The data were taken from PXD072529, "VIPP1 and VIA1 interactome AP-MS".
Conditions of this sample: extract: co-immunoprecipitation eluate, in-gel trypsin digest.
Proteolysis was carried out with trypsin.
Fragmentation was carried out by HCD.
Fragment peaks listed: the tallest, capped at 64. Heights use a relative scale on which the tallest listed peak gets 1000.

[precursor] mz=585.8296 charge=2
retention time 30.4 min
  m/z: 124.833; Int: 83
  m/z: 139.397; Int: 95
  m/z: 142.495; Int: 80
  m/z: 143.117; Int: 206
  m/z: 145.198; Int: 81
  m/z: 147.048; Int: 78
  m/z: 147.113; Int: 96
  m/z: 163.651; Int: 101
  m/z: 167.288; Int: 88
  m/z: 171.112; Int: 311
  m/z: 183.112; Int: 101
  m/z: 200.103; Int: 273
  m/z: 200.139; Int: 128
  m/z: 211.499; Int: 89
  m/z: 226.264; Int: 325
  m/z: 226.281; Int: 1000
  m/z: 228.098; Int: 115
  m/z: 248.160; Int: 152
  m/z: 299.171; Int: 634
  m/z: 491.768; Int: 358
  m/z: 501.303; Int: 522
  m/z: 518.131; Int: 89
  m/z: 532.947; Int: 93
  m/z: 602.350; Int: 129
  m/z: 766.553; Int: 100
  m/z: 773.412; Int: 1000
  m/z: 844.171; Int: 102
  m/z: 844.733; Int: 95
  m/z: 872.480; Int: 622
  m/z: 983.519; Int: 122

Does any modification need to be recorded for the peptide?
No, none to report.

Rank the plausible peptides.
VAQVGNTPGVTK, almost certain, 99%

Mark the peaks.
- 143.117: a2
- 147.113: y1
- 171.112: b2
- 200.103: internal AQ
- 248.160: y2
- 299.171: b3
- 491.768: y10-H2O^2+
- 501.303: y5
- 602.350: y6
- 773.412: y8
- 872.480: y9
- 983.519: y10-NH3

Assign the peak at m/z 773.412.
m/z 773.412: y8, the last 8 residues (GNTPGVTK), charge 1+.

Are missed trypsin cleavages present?
Missed cleavages: none.

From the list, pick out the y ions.
y1, y2, y5, y6, y8 and y9.

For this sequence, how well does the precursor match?
Using the theoretical m/z of 585.8275, one obtains an error of +3.6 ppm.